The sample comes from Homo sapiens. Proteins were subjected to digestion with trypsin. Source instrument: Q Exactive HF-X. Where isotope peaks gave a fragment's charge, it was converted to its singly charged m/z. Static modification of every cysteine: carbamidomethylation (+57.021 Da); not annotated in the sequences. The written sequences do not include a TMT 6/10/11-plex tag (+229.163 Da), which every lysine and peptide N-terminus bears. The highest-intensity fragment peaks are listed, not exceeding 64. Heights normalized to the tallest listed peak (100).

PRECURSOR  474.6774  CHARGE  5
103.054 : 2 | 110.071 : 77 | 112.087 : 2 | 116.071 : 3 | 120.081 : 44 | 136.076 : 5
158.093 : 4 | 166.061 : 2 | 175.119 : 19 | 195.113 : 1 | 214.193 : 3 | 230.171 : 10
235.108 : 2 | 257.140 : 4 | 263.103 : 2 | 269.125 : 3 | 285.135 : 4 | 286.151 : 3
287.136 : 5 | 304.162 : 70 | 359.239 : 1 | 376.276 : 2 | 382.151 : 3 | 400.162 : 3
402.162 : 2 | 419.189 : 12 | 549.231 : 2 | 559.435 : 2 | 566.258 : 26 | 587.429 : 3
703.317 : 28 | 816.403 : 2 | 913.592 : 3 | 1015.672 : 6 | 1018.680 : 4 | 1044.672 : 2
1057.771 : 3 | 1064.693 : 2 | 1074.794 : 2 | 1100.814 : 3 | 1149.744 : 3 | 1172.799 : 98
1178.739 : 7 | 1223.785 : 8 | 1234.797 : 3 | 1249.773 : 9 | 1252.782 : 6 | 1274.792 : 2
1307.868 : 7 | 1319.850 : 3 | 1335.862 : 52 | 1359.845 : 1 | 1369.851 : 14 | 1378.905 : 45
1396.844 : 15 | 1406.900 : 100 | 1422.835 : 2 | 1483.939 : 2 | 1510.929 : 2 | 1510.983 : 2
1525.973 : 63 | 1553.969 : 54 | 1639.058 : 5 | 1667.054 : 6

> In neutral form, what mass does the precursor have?
Computed: 2368.351 Da. Method: (m/z − 1.00728) × 5.

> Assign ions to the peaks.
y1+ 175.12, y2+ 304.16, y3+ 419.19, y4+ 566.26, y5+ 703.32, y5+++ 235.11, y6+ 816.40, b1+ 587.43, b3+ 1057.77, b4+ 1172.80, b5+ 1335.86, b6+ 1406.90, b7+ 1553.97, b8+ 1667.05, y1-NH3+ 158.09, y2-H2O+ 286.15, y2-NH3+ 287.14, y3-NH3+ 402.16, y4-NH3+ 549.23, a1+ 559.44, a5+ 1307.87, a6+ 1378.91, a7+ 1525.97, a8+ 1639.06, int(HF-CO) 257.14, int(FD) 263.10, int(HF) 285.14, int(HFD) 400.16, imm. H 110.07, imm. R-NH3 112.09, imm. F 120.08, imm. Y 136.08, intact tag 230.17

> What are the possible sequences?
1. KLKDYAFIHFDER (0.99)